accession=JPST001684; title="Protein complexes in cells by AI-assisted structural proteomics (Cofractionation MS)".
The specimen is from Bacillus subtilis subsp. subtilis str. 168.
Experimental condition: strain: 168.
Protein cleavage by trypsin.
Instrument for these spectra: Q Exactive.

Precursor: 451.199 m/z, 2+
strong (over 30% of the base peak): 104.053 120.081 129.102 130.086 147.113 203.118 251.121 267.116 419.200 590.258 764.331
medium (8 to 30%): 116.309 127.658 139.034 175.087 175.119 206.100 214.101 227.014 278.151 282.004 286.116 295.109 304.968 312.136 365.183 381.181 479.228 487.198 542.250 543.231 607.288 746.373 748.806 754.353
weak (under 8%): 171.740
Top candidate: M[+15.9949]FQNSMK (0.99)
Modified residues: oxidation on M1 | Taxon: Bacillus subtilis | Neutral mass: 900.383 Da | Order not fixed by the main ion series: none
Fragment ions:
147.113: y(1)
278.151: y(2)
365.183: y(3)
479.228: y(4)
607.288: y(5)
754.353: y(6)
295.109: b(2)
129.102: y(1)-18
130.086: y(1)-17
590.258: y(5)-17
267.116: a(2)
419.200: p-64^2
104.053: Imm-M
120.081: Imm-F